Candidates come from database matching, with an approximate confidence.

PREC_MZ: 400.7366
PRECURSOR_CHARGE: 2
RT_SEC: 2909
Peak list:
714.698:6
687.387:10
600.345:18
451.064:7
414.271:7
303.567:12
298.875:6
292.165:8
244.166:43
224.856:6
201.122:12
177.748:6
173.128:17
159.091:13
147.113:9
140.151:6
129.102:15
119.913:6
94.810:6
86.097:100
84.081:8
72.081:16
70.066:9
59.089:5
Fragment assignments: y1 +K (147.113); y2 +P (244.166); y4 +GL (414.271); y5 +W (600.345); y6 +S (687.387); b2 +LS (201.122); y1-H2O (129.102); y5-NH3 2+ (292.165); a2 (173.128); imm P (70.066); imm K-NH3 (84.081); imm L/I (86.097); imm W (159.091)
Proposed peptide: LSWGLPK 98%
Elemental formula: C39H61N9O9
Monoisotopic mass: 799.4592 Da
Precursor error: -0.7 ppm
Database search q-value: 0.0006
Stretches of unproven order: G4-L5

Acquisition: Sample species: Bos taurus. Digestion: trypsin. Instrument | Q Exactive HF.